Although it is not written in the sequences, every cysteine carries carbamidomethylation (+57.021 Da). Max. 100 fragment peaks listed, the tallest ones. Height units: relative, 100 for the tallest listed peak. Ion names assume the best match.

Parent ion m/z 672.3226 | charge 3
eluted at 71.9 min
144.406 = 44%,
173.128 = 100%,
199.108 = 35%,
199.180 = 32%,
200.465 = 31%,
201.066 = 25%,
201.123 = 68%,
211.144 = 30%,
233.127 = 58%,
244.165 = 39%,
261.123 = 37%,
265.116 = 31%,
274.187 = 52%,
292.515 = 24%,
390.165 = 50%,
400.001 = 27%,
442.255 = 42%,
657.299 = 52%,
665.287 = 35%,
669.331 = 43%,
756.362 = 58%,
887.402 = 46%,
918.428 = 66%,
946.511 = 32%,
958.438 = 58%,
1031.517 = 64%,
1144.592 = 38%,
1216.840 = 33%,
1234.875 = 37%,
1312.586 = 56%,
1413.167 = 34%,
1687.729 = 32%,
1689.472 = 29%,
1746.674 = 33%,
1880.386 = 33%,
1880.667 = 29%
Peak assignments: 211.14 is b2; 274.19 is y2; 390.17 is internal PYE; 669.33 is y5; 756.36 is y6; 887.40 is y7; 958.44 is y8; 1312.59 is y11
Likeliest peptide: LPYEVTPEQAMSHEEVR
Certainty: highly likely, 90%
Modifications: none
Elemental formula: C87H135N23O30S
Calculated monoisotopic mass: 2013.9466 Da
Precursor error: -0.3 ppm
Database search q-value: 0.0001
Taxon: Sparus aurata

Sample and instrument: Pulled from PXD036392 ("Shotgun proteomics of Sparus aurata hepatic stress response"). The sample was taken from Sparus aurata. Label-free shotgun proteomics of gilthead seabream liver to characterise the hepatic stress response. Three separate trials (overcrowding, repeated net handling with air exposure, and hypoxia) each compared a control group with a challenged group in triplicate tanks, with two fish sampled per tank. Sample conditions: material: liver; trial: net handling; time: 45 days. Enzyme: trypsin. Mass spectrometer used: Q Exactive.